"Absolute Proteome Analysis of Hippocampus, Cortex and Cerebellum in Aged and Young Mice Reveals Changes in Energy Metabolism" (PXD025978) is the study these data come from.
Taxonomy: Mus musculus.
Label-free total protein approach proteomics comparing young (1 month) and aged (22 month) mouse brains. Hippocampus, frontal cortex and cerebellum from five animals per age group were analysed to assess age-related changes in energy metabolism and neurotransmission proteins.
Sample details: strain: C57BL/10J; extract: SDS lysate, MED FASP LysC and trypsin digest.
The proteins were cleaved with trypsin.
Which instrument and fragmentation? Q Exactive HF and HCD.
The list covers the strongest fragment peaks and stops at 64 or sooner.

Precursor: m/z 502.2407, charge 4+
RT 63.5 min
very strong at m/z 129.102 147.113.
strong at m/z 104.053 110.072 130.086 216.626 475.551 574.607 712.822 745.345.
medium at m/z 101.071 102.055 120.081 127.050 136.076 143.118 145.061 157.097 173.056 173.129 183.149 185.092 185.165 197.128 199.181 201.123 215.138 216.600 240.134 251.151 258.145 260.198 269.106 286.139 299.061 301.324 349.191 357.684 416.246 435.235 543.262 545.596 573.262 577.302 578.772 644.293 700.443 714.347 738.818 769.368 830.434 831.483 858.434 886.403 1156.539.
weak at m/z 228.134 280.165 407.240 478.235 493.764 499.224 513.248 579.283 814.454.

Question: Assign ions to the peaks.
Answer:
ion	m/z
y1 +K	147.113
y3 +CV	349.191
y4 +E	478.235
y5 +V	577.302
y6 +H	714.347
y6 2+	357.684
y8 +GD	886.403
y10 2+ +AQ	543.262
y11 +A	1156.539
y11 2+	578.772
y12 2+ +M	644.293
y13 2+ +H	712.822
y13 3+	475.551
y14 2+ +L	769.368
y14 3+	513.248
y15 3+ +P	545.596
y16 3+ +S	574.607
y1-H2O	129.102
y1-NH3	130.086
y9-NH3 2+	499.224
int(GD-CO)	145.061
int(SP-CO)	157.097
int(GD)	173.056
int(LS-CO)	173.129
int(SP)	185.092
int(LS)	201.123
int(GLS-H2O)	240.134
int(LH)	251.151
int(GLS)	258.145
int(HM)	269.106
int(SPLH)	435.235
immonium Q	101.071
immonium E	102.055
immonium M	104.053
immonium H	110.072

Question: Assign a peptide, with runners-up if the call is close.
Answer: NGLSPLHMAAQGDHVECVK (fairly high, 90%)